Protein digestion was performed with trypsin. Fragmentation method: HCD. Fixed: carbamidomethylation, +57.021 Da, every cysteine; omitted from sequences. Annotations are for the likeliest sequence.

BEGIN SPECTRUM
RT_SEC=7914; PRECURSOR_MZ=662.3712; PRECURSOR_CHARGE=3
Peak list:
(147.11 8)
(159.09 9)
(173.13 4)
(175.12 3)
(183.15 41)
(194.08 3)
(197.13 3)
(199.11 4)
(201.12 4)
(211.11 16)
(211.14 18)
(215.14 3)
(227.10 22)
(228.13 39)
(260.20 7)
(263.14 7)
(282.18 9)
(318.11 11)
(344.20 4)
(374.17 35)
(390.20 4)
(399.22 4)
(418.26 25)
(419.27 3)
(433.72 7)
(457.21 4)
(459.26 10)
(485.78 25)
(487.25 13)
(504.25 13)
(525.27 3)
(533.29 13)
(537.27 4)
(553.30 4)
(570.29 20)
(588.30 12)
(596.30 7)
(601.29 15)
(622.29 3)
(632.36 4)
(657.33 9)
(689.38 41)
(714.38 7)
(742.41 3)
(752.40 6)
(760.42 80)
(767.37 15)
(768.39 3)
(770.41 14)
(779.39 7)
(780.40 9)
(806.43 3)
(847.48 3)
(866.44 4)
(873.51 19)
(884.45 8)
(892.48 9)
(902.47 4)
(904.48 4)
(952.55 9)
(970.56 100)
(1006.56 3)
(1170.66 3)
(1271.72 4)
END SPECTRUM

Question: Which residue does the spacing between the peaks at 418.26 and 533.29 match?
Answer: Delta = 115.03; match: aspartate (D) (residue mass 115.03).

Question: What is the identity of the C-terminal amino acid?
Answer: That is lysine (K).

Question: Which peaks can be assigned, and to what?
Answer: y10 (970.56), y8 (760.42), internal LP-CO (183.15), y7 (689.38), b2 (228.13), internal PEF (374.17), y4 (418.26), y10 2+ (485.78), internal PE (227.10), y9 (873.51), internal LP (211.14), b2-NH3 (211.11), b5 (601.29), y5 (533.29), y10-H2O (952.55), internal PIA (282.18), b8-H2O (884.45), y1 (147.11), b6 (714.38), y2 (260.20), y4-NH3 2+ (201.12), b8 (902.47), internal PIAGVD (553.30), y6 (632.36), y13 (1271.72), internal EFL (390.20), internal PE-CO (199.11), internal LT (215.14), y12 (1170.66), y8-H2O (742.41), internal LT-H2O (197.13)

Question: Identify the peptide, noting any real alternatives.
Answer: VQPEFLTSLPIAGVDGTLK - secure, 99%

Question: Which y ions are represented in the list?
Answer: y1, y2, y4, y5, y6, y7, y8, y9, y10, y12 and y13.

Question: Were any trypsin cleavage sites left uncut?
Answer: It has none.

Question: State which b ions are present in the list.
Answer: b2, b5, b6 and b8.